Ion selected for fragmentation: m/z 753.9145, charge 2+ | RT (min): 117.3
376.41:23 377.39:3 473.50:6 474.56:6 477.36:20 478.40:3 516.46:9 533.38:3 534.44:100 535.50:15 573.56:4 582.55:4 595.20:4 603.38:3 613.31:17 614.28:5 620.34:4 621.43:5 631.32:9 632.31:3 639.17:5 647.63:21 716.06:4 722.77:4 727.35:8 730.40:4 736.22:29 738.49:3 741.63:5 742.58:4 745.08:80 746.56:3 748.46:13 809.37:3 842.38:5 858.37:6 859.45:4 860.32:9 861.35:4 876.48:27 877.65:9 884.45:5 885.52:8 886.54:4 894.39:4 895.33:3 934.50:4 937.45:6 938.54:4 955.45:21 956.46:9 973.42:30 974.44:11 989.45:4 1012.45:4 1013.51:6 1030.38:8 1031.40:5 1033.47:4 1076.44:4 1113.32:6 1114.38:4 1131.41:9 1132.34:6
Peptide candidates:
1. DDLSSIQTLGTK[TMT6plex] - very high
Theoretical neutral mass: 1505.8140 Da
Error: +0.3 ppm
Explained intensity: 72%
Bonds covered: 7 of 11
Observed mass: 1505.814 Da
Annotation:
mz,ion
534.44,y3
745.08,precursor-H2O++
973.42,b9
876.48,y6
376.41,y1
955.45,b9-H2O
647.63,y4
477.36,y2
613.31,b6-H2O
535.50,y3 isotope
748.46,y5
974.44,b9 isotope
1131.41,b11
860.32,b8
631.32,b6
877.65,y6 isotope
516.46,y3-H2O
1030.38,b10
1013.51,b10-NH3
1132.34,b11 isotope
842.38,b8-H2O
1031.40,b10 isotope
614.28,b6-H2O isotope
1012.45,b10-H2O
861.35,b8 isotope
730.40,y5-H2O
989.45,y7
478.40,y2 isotope
377.39,y1 isotope
632.31,b6 isotope

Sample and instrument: Organism of origin: Mus musculus. Experimental condition: strain: C2C12; material: myoblast cells; treatment: APEX-galectin-1 proximity labeling; extract: streptavidin enrichment of biotinylated proteins. Protease for the digest: trypsin. MS instrument: Orbitrap Fusion | fragmentation: CID. MS2 resolution: low (0.5 m/z tolerance).